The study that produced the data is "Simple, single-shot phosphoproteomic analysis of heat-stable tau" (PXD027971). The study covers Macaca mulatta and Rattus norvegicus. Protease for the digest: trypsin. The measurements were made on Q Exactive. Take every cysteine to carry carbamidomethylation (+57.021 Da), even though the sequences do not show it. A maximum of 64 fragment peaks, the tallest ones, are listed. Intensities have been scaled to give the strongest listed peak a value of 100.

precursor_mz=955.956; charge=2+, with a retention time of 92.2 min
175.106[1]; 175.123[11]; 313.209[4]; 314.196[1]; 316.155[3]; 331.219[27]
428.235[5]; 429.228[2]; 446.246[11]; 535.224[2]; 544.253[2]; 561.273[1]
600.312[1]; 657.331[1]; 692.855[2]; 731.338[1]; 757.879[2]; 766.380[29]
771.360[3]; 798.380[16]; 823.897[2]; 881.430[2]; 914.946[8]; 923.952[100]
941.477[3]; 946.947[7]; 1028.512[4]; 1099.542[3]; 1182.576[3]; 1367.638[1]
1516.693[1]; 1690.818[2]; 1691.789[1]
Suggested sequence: ISDFGQM[Oxidation]ASGLNIDDRR
Match confidence: high
Formula: C78H127N25O29S
Calculated mass: 1909.8952 Da
Cleavages seen: 4 of 16
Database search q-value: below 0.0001
Neutral mass: 1909.897 Da
What each peak is: 331.219 = y2; 446.246 = y3; 561.273 = y4; 798.380 = y14(2+); 313.209 = y2-H2O; 314.196 = y2-NH3; 428.235 = y3-H2O; 657.331 = y5-NH3; 941.477 = y8-NH3; 1028.512 = y9-NH3; 1099.542 = y10-NH3; 766.380 = y14-CH4SO(2+); 731.338 = b7-CH4SO; 1516.693 = b15-CH4SO; 923.952 = prec-CH4SO(2+); 946.947 = prec-H2O(2+)